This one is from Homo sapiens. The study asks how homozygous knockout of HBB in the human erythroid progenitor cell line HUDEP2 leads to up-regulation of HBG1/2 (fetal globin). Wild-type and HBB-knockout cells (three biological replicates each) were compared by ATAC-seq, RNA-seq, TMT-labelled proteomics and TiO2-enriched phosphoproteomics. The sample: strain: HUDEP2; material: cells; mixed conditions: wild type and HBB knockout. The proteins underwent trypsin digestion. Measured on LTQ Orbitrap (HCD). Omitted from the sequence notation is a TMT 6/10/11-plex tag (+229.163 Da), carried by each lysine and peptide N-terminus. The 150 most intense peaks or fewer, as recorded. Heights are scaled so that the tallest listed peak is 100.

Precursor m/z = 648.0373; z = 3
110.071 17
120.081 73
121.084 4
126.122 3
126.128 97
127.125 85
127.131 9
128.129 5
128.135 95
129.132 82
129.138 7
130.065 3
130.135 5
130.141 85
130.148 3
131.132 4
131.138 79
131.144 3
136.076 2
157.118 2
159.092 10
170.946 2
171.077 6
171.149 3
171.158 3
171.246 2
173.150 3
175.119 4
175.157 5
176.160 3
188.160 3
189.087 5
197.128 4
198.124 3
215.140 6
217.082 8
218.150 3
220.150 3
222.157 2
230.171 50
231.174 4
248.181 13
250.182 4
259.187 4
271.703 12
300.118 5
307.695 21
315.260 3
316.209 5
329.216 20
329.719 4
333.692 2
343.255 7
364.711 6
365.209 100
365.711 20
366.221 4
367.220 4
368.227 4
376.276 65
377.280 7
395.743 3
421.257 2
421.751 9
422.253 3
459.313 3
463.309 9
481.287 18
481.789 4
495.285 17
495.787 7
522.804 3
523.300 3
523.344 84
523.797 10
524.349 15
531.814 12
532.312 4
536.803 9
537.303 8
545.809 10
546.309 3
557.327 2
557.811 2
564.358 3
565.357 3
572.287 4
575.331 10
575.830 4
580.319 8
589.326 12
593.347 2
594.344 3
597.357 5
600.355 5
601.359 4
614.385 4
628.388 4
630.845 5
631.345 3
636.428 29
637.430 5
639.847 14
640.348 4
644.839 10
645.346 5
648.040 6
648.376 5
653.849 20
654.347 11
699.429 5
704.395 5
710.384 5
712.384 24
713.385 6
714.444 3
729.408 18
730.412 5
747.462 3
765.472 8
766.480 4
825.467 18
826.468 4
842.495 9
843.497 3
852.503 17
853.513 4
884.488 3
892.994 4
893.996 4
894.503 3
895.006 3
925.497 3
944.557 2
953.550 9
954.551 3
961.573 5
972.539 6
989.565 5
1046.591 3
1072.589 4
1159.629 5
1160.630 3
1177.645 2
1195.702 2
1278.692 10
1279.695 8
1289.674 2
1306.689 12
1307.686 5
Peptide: IRDDLFTSEIFK
Match confidence: strong, 90%
Not ruled out: none close
Modifications: only the fixed ones
Elemental formula: C84[13C]8H146N18[15N]2O25
Theoretical neutral mass: 1941.0977 Da
Precursor error: -3.9 ppm
Backbone bonds with an ion: 11 of 11
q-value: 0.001
Measured neutral mass: 1941.090 Da
Peptide ends: one end was not made by the enzyme
Marked peaks: 120.081 imm. F; 121.084 imm. F isotope; 126.122 reporter; 126.128 reporter; 127.125 reporter; 127.131 reporter; 128.129 reporter; 128.135 reporter; 129.132 reporter; 129.138 reporter; 130.135 reporter; 130.141 reporter; 130.148 reporter; 131.132 reporter; 131.138 reporter; 131.144 reporter; 171.077 internal TS-H2O; 189.087 internal TS; 217.082 internal SE; 230.171 tag ion; 231.174 tag ion isotope; 250.182 b2^2; 307.695 b3^2; 315.260 a1; 343.255 b1; 365.209 b4^2; 365.711 b4^2 isotope; 376.276 y1; 377.280 y1 isotope; 421.751 b5^2; 422.253 b5^2 isotope; 495.285 b6^2; 495.787 b6^2 isotope; 523.344 y2; 524.349 y2 isotope; 536.803 b7-H2O^2; 537.303 b7-H2O^2 isotope; 545.809 b7^2; 546.309 b7^2 isotope; 580.319 b8-H2O^2; 589.326 b8^2; 597.357 b3-NH3; 614.385 b3; 636.428 y3; 637.430 y3 isotope; 644.839 b9-H2O^2; 645.346 b9-H2O^2 isotope; 648.040 parent^3; 648.376 parent^3 isotope; 653.849 b9^2; 654.347 b9^2 isotope; 710.384 b10^2; 712.384 b4-NH3; 713.385 b4-NH3 isotope; 729.408 b4; 730.412 b4 isotope; 747.462 y4-H2O; 765.472 y4; 766.480 y4 isotope; 825.467 b5-NH3; 826.468 b5-NH3 isotope; 842.495 b5; 843.497 b5 isotope; 852.503 y5; 853.513 y5 isotope; 953.550 y6; 954.551 y6 isotope; 961.573 a6; 972.539 b6-NH3; 989.565 b6; 1159.629 b8-H2O; 1160.630 b8-H2O isotope; 1177.645 b8; 1195.702 y8-H2O; 1278.692 a9; 1279.695 a9 isotope; 1306.689 b9; 1307.686 b9 isotope